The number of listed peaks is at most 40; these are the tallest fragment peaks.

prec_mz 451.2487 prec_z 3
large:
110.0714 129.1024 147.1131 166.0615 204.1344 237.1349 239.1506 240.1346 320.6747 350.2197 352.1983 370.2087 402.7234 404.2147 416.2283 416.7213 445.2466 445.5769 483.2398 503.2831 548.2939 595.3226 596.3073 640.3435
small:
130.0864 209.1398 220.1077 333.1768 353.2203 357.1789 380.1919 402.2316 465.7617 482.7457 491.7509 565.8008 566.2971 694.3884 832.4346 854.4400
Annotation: 147.11 y1; 204.13 y2; 333.18 y3; 404.21 y4; 503.28 y5; 640.34 y6; 320.67 y6++; 370.21 y7++; 854.44 y8; 491.75 y9++; 548.29 y10++; 129.10 y1-H2O; 130.09 y1-NH3; 482.75 y9-H2O++; 483.24 y9-NH3++; 239.15 b2-H2O; 240.13 b2-NH3; 353.22 b3-NH3; 595.32 b5-H2O; 596.31 b5-NH3; 694.39 b6-H2O; 832.43 b7-NH3; 416.23 b7-H2O++; 416.72 b7-NH3++; 465.76 b8-H2O++; 565.80 b10-H2O++; 566.30 b10-NH3++; 445.25 precursor-H2O+++; 445.58 precursor-NH3+++; 209.14 internal VH-CO; 237.13 internal VH; 357.18 internal LQD; 110.07 Imm-H
Sequence: QKLQDVHVAEGK - 0.99
Modified residues: none | Protein match: Myosin light chain kinase, smooth muscle (MYLK, Q15746) | Protein positions: 1102-1113 | Organism: Homo sapiens | Order not fixed by the main ion series: Q1-K2

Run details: Sampled organism(s): Homo sapiens. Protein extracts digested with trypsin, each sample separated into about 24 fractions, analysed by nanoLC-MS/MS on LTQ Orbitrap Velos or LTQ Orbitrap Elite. Digestion enzyme: trypsin. Fragmentation: HCD.